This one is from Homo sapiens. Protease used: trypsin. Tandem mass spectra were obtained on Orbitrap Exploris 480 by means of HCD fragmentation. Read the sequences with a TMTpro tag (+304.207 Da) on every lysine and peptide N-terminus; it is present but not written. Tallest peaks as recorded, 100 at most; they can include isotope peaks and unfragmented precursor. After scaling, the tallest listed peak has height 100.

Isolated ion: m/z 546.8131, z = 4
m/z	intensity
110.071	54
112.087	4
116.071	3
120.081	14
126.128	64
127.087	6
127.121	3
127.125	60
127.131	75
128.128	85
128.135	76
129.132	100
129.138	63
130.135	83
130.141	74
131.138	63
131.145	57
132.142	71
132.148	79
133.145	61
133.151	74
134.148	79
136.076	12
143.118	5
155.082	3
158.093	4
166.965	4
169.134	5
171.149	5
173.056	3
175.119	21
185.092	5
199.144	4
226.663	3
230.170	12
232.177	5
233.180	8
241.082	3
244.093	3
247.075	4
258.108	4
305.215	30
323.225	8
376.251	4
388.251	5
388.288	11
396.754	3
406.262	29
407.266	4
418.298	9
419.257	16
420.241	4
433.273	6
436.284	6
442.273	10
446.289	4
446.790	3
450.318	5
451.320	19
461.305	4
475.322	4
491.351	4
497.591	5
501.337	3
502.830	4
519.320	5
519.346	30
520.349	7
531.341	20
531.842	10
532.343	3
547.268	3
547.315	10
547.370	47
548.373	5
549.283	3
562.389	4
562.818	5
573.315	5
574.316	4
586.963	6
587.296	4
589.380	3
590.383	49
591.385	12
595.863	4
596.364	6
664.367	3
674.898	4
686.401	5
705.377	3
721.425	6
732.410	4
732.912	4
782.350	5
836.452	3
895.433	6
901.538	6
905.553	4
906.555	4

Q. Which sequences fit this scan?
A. TIAMDGTEGLVRGQK
Reliability: high
Lower-ranked matches: none found

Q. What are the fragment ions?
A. tag reporter at 129.132 | tag reporter at 128.128 | tag reporter at 130.135 | tag reporter at 134.148 | tag reporter at 132.148 | tag reporter at 128.135 | tag reporter at 127.131 | tag reporter at 130.141 | tag reporter at 133.151 | tag reporter at 132.142 | tag reporter at 126.128 | tag reporter at 131.138 | tag reporter at 129.138 | tag reporter at 133.145 | tag reporter at 127.125 | tag reporter at 131.145 | b3 at 590.383 | cleaved tag at 305.215 | b2 at 519.346 | b1 at 406.262 | y7++ at 531.341 | y1 at 451.320 | b3 M+1 at 591.385 | y7++ M+1 at 531.842 | b2 M+1 at 520.349 | b4 at 721.425 | y8++ M+1 at 596.364 | a3 at 562.389 | y8++ at 595.863 | y5++ at 446.289 | a2 at 491.351 | imm(R-NH3) at 112.087 | y6++ at 502.830 | y10++ at 674.898 | b1 M+1 at 407.266 | y11++ M+1 at 732.912 | y11++ at 732.410 | b5 at 836.452 | y5++ M+1 at 446.790 | tag reporter at 127.121 | y4++ at 396.754 | y7++ M+2 at 532.343 | b2-H2O at 501.337

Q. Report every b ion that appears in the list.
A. b1, b2, b3, b4 and b5.

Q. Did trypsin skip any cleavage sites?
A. After R12; 1 in total.